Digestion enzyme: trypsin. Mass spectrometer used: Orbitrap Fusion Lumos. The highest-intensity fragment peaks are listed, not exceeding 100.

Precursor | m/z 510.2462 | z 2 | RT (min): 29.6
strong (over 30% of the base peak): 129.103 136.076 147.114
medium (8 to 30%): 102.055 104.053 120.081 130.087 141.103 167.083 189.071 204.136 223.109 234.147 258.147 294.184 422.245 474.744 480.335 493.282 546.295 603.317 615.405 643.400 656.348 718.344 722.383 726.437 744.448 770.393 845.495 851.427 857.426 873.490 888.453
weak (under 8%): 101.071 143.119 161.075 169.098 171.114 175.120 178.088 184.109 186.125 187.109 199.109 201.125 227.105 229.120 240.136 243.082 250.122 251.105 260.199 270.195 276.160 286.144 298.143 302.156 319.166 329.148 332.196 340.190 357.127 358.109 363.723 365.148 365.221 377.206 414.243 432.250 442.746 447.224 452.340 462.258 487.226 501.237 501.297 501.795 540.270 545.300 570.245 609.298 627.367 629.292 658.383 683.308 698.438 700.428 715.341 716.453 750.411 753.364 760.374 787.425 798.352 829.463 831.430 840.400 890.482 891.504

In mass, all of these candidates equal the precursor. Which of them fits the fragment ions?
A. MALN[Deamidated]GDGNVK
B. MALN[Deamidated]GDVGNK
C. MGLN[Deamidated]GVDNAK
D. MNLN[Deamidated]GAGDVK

C, peptide MGLN[Deamidated]GVDNAK. b and y ions matched to peaks: 2 for A, 2 for B, 10 for C and 3 for D.

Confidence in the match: 99%
Annotation: 104.053 [immonium M] | 129.103 [y1-H2O] | 130.087 [y1-NH3] | 147.114 [y1] | 161.075 [a2] | 189.071 [b2] | 201.125 [y2-NH3] | 286.144 [int GLN[Deamidated]] | 302.156 [b3] | 329.148 [int VDN] | 332.196 [y3] | 447.224 [y4] | 546.295 [y5] | 603.317 [y6] | 718.344 [y7] | 831.430 [y8] | 888.453 [y9]